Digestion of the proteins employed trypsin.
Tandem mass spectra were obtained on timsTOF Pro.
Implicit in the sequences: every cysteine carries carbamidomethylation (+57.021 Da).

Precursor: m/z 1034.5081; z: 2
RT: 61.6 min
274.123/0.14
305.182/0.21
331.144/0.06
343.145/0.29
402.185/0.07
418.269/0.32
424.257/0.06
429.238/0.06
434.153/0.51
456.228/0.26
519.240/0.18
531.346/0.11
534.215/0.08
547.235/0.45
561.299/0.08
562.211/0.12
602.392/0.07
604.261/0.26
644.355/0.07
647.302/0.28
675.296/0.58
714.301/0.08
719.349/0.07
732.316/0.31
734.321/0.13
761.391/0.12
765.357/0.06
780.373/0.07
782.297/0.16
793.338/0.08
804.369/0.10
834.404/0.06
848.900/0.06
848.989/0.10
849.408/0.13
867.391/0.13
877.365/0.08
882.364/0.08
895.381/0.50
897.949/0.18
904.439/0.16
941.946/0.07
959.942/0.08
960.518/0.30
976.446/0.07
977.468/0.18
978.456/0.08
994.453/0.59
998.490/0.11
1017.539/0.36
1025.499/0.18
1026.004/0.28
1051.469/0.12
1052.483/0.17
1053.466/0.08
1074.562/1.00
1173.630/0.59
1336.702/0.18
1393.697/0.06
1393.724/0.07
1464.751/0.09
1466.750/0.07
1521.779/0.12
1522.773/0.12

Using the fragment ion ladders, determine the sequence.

The precursor, m/z 1034.5081 with charge state 2+, has neutral mass 2067.002 Da.

y ions, from the C-terminus, starting at water plus a proton (19.018):
y? 305.182: +286.164 = residues not identified by this step
y? 418.269: +113.087 = L/I
y? 531.346: +113.077 = L/I
y? 602.392: +71.046 = A
y? 960.518: +358.126 = residues not identified by this step
y? 1017.539: +57.021 = G
y? 1074.562: +57.023 = G
y? 1173.630: +99.068 = V
y? 1336.702: +163.072 = Y
y? 1393.724: +57.022 = G
y? 1464.751: +71.027 = A
y? 1521.779: +57.028 = G
Delta (MH+ - last y): 546.23 = residues not identified by this step

b series, N-terminal residue first, counted from a proton (1.007):
b2 274.123: +273.116 = a gap that could be C(+57.02) + L/I, or S + W
b3 434.153: +160.030 = C(+57.02)
b4 547.235: +113.082 = L/I
b5 604.261: +57.026 = G
b6 675.296: +71.035 = A
b7 732.316: +57.020 = G
b8 895.381: +163.065 = Y
b9 994.453: +99.072 = V
b10 1051.469: +57.016 = G

What the steps support is [273.116]CLGAGYVGG[358.126]ALL[286.164]; they leave the rest open. Read L as L or I.

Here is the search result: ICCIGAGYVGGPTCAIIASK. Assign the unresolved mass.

Gap 273.116 -> IC(cam) (273.115)
Gap 358.126 -> PTC(cam) (358.131)
Gap 286.164 -> ASK (286.164)
Peptide mass: 2066.995 Da (calculated).

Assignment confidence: very high
Identified fragments:
274.12 → b2
305.18 → y3
331.14 → int. CIG
418.27 → y4
434.15 → b3
519.24 → a4
531.35 → y5
547.24 → b4
602.39 → y6
604.26 → b5
647.30 → a6
675.30 → b6
714.30 → b7-H2O
732.32 → b7
761.39 → y16++
867.39 → a8
877.37 → b8-H2O
895.38 → b8
897.95 → y18++
960.52 → y9
976.45 → b9-H2O
994.45 → b9
1017.54 → y10
1025.50 → parent-H2O++
1026.00 → parent-NH3++
1051.47 → b10
1074.56 → y11
1173.63 → y12
1336.70 → y13
1393.72 → y14
1464.75 → y15
1521.78 → y16
1522.77 → y16 13C